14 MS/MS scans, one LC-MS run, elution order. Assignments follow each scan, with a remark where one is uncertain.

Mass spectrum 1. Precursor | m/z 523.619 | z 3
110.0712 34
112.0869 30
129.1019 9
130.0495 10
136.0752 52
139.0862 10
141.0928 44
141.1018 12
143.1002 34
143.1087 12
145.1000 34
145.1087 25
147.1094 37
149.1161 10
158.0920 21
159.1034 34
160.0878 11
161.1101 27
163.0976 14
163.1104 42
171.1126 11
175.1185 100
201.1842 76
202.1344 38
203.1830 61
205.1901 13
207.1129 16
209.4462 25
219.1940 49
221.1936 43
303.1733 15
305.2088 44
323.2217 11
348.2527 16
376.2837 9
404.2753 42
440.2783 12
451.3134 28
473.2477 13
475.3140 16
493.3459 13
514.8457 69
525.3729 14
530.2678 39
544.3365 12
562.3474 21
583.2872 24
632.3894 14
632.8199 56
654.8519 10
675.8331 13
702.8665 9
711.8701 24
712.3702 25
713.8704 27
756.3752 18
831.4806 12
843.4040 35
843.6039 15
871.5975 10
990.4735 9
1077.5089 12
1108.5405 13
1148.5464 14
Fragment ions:
immonium R-NH3	112.0869
y1-NH3	158.0920
y1	175.1185
a1	376.2837
b1	404.2753
y4	473.2477
b2	475.3140
y5	530.2678
b3-H2O	544.3365
b3	562.3474
y11 2+	583.2872
y7-NH3	756.3752
y8-NH3	843.4040
y9-NH3	990.4735
y10-NH3	1077.5089
y11-NH3	1148.5464
Candidates, best first:
- [+304.2054]-VASFSSRGPNSR (confidence 0.95)
Molecular formula: C59[13C]7H109N22[15N]O21

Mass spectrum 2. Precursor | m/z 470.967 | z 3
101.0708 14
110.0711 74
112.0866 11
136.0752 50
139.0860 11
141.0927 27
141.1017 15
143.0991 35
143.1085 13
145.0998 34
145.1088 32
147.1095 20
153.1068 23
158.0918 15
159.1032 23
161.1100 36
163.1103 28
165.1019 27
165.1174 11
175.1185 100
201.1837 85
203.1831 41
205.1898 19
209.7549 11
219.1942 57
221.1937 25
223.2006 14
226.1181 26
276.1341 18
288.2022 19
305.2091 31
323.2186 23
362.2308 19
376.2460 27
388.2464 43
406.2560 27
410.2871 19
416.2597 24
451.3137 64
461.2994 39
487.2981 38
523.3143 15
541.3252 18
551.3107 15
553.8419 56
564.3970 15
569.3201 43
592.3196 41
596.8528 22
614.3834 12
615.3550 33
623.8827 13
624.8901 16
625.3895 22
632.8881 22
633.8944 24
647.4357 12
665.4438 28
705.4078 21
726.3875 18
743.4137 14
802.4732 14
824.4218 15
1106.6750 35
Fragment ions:
immonium R-NH3	112.0866
y1-NH3	158.0918
y1	175.1185
intact tag	305.2091
b1	376.2460
y4 2+	410.2871
b3	592.3196
b4	705.4078
Candidates, best first:
- [+304.2054]-ASEIVK[+304.2054]R (confidence 0.45)

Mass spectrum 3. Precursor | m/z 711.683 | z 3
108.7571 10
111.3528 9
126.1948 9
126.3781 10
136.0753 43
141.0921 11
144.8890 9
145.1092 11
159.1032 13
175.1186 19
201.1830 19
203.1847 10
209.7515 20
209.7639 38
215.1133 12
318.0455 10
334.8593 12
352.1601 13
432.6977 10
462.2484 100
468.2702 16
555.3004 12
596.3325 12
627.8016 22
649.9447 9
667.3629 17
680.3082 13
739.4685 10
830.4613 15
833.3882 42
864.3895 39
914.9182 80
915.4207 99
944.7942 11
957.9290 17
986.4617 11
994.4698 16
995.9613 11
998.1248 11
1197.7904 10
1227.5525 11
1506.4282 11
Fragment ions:
immonium Y	136.0753
y1	175.1186
y2-NH3	215.1133
y10 2+	432.6977
b1	468.2702
b3	596.3325
y13 2+	627.8016
b4	667.3629
y8	680.3082
y18 2+	833.3882
y10	864.3895
Candidates, best first:
- [+304.2054]-YGAAPDRYAPSGGGGGYGR (confidence 0.90)
Molecular formula: C86[13C]7H137N28[15N]O29

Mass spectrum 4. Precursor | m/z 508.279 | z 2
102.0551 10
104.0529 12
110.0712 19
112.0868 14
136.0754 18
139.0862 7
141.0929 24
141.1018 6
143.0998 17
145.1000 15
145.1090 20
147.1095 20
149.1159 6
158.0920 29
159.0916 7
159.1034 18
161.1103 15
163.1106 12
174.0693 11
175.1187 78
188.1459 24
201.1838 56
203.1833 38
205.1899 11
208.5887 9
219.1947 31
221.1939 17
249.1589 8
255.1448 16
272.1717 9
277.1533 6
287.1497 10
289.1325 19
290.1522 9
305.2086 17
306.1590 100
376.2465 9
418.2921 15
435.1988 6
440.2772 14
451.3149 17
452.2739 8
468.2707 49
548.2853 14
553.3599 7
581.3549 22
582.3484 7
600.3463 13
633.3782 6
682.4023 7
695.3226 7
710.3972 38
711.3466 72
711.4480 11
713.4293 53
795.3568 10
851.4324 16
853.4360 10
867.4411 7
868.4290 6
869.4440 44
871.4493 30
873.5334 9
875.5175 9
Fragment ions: none made
Candidates, best first: unassigned

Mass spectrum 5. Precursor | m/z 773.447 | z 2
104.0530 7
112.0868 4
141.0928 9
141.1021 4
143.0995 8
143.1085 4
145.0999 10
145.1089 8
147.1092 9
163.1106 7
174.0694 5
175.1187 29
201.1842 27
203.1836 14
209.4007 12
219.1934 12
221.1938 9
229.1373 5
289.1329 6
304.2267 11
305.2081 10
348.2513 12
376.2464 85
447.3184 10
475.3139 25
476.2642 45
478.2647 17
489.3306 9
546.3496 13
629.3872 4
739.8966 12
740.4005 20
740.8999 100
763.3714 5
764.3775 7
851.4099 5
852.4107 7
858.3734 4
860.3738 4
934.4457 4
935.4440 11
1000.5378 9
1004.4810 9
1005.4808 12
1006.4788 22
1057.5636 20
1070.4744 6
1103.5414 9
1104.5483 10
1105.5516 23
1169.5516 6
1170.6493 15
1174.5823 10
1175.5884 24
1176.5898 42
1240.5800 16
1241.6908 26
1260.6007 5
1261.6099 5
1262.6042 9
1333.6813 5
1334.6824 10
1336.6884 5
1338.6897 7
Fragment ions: none made
Candidates, best first: no peptide assigned

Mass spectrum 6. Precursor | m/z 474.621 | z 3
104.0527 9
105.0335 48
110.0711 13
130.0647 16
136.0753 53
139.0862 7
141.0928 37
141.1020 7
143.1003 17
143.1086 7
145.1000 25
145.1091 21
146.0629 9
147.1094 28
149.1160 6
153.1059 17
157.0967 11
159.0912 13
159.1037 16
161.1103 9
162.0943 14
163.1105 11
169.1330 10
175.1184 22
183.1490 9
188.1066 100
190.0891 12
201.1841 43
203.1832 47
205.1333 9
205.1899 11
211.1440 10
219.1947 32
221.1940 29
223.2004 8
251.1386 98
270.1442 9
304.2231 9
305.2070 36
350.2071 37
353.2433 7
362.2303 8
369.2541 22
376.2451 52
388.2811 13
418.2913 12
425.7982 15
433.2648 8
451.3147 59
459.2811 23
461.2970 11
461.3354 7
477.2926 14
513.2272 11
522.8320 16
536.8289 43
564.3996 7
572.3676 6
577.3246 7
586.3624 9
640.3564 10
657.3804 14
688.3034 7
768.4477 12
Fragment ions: none made
Candidates, best first: not identified

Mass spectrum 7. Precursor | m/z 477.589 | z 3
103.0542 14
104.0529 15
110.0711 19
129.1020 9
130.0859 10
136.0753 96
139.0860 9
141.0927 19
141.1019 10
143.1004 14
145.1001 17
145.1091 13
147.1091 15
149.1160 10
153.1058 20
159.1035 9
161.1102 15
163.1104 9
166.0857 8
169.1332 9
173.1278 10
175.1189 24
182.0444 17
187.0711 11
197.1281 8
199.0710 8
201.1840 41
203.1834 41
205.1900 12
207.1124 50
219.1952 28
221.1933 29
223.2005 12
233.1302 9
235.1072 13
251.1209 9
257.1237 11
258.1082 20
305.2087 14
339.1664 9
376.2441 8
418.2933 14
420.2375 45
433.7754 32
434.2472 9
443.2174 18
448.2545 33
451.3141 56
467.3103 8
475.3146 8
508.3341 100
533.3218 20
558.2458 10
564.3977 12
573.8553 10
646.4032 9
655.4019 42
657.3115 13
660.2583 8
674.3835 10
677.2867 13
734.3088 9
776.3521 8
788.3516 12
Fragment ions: none made
Candidates, best first: unknown

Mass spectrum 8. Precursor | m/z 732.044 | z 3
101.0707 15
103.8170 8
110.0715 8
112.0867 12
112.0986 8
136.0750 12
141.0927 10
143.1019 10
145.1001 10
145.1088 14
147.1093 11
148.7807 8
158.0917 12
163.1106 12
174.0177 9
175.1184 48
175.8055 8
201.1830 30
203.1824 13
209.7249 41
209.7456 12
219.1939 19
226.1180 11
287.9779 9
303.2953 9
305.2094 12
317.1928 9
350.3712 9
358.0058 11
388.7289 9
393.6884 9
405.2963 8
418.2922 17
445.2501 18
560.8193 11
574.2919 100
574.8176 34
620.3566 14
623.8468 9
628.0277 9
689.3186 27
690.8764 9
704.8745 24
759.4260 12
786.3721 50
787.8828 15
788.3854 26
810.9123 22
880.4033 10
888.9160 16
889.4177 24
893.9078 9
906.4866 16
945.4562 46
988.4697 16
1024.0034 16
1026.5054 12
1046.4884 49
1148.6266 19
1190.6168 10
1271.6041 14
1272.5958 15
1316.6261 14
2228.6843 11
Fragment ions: none made
Candidates, best first: unidentified

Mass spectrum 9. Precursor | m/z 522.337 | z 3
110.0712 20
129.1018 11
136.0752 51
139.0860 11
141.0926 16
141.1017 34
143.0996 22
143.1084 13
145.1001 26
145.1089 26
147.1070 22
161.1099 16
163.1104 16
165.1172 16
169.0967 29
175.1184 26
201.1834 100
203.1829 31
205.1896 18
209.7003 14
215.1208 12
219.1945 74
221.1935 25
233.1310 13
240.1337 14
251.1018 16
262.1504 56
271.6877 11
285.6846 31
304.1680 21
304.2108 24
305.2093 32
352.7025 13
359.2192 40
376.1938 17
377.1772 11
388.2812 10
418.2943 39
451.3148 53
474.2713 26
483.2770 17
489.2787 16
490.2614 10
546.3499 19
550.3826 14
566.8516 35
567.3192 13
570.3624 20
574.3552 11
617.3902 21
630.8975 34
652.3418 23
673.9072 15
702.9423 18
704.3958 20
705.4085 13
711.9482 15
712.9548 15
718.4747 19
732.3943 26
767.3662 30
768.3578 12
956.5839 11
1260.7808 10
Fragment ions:
y2 2+	304.2108
intact tag	305.2093
b1	418.2943
y1	451.3148
b2	546.3499
y7 2+	574.3552
b3	617.3902
y3-NH3	705.4085
Candidates, best first:
- [+304.2054]-LQALLDRK[+304.2054] (confidence 0.65)

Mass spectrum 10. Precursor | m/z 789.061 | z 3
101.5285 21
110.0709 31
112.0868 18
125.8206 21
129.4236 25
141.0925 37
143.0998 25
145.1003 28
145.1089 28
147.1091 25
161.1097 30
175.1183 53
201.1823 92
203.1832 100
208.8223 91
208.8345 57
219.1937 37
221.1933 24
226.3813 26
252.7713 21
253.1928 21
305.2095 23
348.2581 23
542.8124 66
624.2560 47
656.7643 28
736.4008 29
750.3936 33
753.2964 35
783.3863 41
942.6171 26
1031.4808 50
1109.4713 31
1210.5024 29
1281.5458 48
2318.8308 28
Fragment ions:
immonium R-NH3	112.0868
y1	175.1183
intact tag	305.2095
b4 2+	542.8124
y5	624.2560
b8 2+	750.3936
y6	753.2964
precursor-NH3 3+	783.3863
y9	1109.4713
y10	1210.5024
y11	1281.5458
Candidates, best first:
- [+304.2054]-MK[+304.2054]TDATNELESC[+45.9877]VNR (confidence 0.98)
Molecular formula: C82[13C]14H165N27[15N]2O33S3

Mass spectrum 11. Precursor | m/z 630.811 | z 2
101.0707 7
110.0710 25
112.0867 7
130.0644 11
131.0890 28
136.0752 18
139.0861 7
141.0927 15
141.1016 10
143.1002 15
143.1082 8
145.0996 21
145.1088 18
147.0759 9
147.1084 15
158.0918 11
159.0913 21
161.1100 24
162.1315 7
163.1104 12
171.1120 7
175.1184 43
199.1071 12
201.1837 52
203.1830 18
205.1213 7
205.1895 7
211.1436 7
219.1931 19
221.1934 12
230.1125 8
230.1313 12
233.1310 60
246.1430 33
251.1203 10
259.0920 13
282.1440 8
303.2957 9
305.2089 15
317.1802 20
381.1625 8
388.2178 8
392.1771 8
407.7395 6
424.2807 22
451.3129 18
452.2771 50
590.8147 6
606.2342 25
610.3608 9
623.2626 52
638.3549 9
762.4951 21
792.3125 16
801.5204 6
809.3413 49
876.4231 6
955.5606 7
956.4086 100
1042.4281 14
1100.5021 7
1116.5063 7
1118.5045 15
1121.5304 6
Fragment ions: none made
Candidates, best first: no reliable match

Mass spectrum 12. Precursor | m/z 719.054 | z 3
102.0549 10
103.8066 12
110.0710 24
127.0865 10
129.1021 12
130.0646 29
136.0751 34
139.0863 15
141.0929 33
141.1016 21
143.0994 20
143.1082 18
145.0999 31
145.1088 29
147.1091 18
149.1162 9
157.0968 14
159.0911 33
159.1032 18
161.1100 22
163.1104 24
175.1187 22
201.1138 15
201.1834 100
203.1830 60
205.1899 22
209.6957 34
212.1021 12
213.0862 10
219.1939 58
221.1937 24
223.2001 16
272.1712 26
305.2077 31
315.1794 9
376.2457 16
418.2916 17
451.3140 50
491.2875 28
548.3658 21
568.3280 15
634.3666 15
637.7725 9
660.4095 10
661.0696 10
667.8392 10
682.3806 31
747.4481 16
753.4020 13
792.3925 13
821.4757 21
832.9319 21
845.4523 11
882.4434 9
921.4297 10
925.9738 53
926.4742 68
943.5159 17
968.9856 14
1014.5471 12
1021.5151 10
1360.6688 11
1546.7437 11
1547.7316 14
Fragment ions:
immonium E	102.0549
immonium W	159.0911
intact tag	305.2077
y1	451.3140
b1	491.2875
y7 2+	568.3280
b8 2+	667.8392
y9 2+	682.3806
b3	792.3925
y4	821.4757
y11 2+	832.9319
b4	921.4297
Candidates, best first:
- [+304.2054]-WWDEVSARPSWK[+304.2054] (confidence 0.75)

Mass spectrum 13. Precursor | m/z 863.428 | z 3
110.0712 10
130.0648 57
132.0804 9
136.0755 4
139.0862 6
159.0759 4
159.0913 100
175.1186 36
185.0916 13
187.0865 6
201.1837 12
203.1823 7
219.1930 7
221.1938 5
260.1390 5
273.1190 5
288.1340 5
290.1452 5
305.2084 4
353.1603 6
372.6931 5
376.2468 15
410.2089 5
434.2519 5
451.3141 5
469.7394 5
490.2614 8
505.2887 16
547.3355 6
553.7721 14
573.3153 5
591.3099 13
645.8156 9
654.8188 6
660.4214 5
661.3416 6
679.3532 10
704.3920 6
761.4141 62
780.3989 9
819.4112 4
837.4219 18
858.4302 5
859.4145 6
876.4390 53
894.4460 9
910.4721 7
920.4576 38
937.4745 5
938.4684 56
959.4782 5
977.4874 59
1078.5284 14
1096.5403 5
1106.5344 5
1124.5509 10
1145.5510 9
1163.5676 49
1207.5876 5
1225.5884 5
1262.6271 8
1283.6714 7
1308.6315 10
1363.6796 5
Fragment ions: none made
Candidates, best first: unknown

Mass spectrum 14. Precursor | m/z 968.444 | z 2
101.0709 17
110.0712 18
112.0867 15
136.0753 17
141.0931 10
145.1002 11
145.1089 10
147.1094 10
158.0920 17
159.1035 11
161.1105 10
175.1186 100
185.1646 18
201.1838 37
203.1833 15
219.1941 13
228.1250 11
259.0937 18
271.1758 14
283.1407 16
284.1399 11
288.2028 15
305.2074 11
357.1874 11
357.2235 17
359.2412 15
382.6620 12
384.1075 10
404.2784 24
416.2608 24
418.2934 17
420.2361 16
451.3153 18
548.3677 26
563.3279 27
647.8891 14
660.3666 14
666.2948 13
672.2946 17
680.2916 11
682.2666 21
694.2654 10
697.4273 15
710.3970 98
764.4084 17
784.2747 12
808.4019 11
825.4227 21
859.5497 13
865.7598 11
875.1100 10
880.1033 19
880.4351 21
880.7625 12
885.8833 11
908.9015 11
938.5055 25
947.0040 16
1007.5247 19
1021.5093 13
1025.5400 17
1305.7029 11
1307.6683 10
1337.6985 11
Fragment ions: none made
Candidates, best first: none found

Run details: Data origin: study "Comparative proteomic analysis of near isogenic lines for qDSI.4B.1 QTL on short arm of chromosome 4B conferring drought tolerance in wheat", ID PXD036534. The sample originates from Triticum aestivum. Cleaved with trypsin. What were the spectra measured on? Q Exactive HF.